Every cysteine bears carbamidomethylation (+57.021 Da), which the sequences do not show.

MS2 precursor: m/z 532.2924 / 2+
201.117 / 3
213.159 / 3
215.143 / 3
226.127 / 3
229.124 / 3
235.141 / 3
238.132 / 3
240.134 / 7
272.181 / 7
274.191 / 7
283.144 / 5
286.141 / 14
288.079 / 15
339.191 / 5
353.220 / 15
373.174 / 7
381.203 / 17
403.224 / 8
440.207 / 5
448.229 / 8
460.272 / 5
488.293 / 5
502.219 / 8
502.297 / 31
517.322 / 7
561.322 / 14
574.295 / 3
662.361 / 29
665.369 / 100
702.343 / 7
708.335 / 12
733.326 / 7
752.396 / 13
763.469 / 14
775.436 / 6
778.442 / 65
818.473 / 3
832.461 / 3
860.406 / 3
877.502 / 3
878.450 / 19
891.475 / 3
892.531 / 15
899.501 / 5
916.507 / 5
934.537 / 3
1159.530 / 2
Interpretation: EGVIYVEVR, high, 99%
Formula: C48H78N12O15; Explained intensity: 45%; Bond coverage: 7 of 8; Measured neutral mass: 1062.570 Da; Stretches of unproven order: V8-R9
Assignments:
- internal-VI, 213.159
- y2, 274.191
- b3, 286.141
- y3, 403.224
- y4, 502.297
- y5, 665.369
- y6, 778.442
- y7, 877.502
- y8-H2O, 916.507
- y8, 934.537

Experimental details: The sample material stems from Oncorhynchus mykiss. Experimental condition: material: posterior intestinal mucosa; treatment: mock exposure (sterile tryptic soya broth); time: 3 days post exposure; extract: FASP tryptic digest. Protein digestion was performed with trypsin. These spectra were measured on TripleTOF 5600.